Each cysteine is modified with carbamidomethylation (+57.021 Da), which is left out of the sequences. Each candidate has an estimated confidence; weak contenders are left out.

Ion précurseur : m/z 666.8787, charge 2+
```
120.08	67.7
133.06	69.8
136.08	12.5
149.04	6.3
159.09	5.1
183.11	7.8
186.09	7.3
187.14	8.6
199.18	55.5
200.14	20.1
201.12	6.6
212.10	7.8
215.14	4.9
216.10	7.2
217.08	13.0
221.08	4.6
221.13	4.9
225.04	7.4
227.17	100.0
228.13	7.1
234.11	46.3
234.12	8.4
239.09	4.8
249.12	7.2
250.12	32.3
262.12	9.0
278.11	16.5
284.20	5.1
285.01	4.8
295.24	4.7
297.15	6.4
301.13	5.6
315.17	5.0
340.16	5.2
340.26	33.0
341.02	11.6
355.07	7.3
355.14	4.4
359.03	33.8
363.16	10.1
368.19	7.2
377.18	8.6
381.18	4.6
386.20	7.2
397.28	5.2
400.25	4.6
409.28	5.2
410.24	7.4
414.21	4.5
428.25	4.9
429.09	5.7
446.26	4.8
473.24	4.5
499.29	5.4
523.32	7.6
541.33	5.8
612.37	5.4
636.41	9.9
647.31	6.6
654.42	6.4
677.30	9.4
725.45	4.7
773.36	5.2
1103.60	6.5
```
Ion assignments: 133.06 is y1; 234.11 is y2; 381.18 is y3; 227.17 is b2; 340.26 is b3; 654.42 is b7; 216.10 is y2-H2O; 217.08 is y2-NH3; 363.16 is y3-H2O; 636.41 is b7-H2O; 199.18 is a2; 183.11 is internal SI-H2O; 186.09 is internal AN; 201.12 is internal SI; 221.13 is internal FT-CO; 228.13 is internal IGG; 234.12 is internal NF-CO; 249.12 is internal FT; 262.12 is internal NF; 284.20 is internal IIG; 315.17 is internal IGGS; 386.20 is internal SIAN; 397.28 is internal LIIG; 120.08 is imm. F
Ranking:
1. ILIIGGSIANFTN, probability 0.99
Formula: C61H101N15O18 | Precursor mass error: -1.5 ppm | Share of listed intensity explained: 61% | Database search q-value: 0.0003 | Protein's organism: Homo sapiens | Termini: one end was not made by the enzyme

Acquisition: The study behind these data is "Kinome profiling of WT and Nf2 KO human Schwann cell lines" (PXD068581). This one is from Homo sapiens. The sample: strain: hTERT ipn02.3 2lambda Schwann cell line; material: cultured Schwann cells; genotype: NF2 knockout; clone: NF2 knockout clone 3; medium: DMEM with 10% fetal bovine serum; extract: multiplexed kinase inhibitor bead (MIB) enrichment. Peptides were generated by digestion with trypsin. Spectra were acquired by HCD fragmentation; the instrument was Q Exactive HF.